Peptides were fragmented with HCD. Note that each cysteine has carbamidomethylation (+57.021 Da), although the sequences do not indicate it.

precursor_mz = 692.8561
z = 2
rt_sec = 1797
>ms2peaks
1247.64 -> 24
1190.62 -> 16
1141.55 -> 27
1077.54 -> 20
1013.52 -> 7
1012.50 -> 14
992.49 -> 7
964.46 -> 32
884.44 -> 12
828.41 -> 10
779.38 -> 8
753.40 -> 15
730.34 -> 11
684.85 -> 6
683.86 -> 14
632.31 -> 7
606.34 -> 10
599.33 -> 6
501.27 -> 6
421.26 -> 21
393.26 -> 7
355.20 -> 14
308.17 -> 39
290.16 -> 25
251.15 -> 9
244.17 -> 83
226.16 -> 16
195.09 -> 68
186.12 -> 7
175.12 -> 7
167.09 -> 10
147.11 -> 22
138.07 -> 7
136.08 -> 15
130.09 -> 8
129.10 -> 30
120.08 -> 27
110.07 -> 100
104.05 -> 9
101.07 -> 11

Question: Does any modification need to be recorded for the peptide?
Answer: None to report.

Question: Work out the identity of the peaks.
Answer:
y1	147.11
y2	244.17
y5	632.31
y6	779.38
y8	964.46
y9	1077.54
y10	1190.62
y11	1247.64
b2	195.09
b3	308.17
b4	421.26
b6	606.34
b7	753.40
b8	884.44
b9	1012.50
b10	1141.55
y1-18	129.10
y1-17	130.09
y2-18	226.16
y3-18	355.20
b3-18	290.16
a2	167.09
a4	393.26
p-18^2	683.86
immonium Q	101.07
immonium M	104.05
immonium H	110.07
immonium F	120.08

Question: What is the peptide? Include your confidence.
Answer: HGLIGQFMQEPK
Confidence: almost certain, 99%

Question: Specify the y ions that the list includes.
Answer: y1, y2, y5, y6, y8, y9, y10 and y11.

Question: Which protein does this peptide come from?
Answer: Inter-alpha-trypsin inhibitor heavy chain H2 (ITIH2, P19823), residues 857 to 868.